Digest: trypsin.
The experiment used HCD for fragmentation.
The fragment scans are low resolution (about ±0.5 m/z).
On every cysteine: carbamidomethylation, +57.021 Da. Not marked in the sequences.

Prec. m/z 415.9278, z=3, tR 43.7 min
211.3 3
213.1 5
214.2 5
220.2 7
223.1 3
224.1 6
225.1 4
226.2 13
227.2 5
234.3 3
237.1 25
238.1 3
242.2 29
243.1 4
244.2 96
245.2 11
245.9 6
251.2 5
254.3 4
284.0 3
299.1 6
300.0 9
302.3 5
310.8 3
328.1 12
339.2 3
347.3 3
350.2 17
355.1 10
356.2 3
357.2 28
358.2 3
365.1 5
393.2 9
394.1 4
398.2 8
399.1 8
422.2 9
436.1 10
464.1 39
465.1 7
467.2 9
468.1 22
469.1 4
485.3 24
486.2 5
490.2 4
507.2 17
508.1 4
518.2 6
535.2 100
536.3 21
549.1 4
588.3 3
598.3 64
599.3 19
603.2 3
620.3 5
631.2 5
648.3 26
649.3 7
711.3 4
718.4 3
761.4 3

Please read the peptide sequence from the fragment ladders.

The precursor ion (m/z 415.9278, charge 3+) has a neutral mass of 1244.762 Da.

y ladder as read from the C-terminus, with water plus a proton (19.018) as the base:
y2 244.2: +225.2 = a gap that could be K/Q + P
y3 357.2: +113.0 = L/I
y4 485.3: +128.1 = K/Q
y5 598.3: +113.0 = L/I
y6 711.3: +113.0 = L/I
End of the y ladder to MH+: 534.5 = a gap (residues unknown)

We read the b series from the N-terminus, starting from a proton (1.007):
b2 237.1: +236.1 = a gap that could be H + V
b3 350.2: +113.1 = L/I
b4 464.1: +113.9 = N
b5 535.2: +71.1 = A
b6 648.3: +113.1 = L/I
b7 761.4: +113.1 = L/I

Combined: (236.1 Da)LNALL(K/Q)L(225.2 Da). These steps give only the mass of each gap. Any L could be I.

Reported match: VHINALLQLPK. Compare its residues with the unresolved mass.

VH accounts for the 236.1 gap (calc. 236.127).
PK accounts for the 225.2 gap (calc. 225.148).
Its calculated mass is 1244.760 Da, and the precursor gives 1244.762.

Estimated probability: 99%
Fragment ions: 244.2 y2; 357.2 y3; 485.3 y4; 598.3 y5; 300.0 y5²⁺; 711.3 y6; 237.1 b2; 350.2 b3; 464.1 b4; 535.2 b5; 648.3 b6; 761.4 b7; 226.2 y2-H2O; 339.2 y3-H2O; 467.2 y4-H2O; 468.1 y4-NH3; 436.1 b8-H2O²⁺ or a4; 358.2 y3 M+1; 465.1 b4 M+1; 469.1 y4-NH3 M+1; 486.2 y4 M+1; 536.3 b5 M+1; 599.3 y5 M+1; 649.3 b6 M+1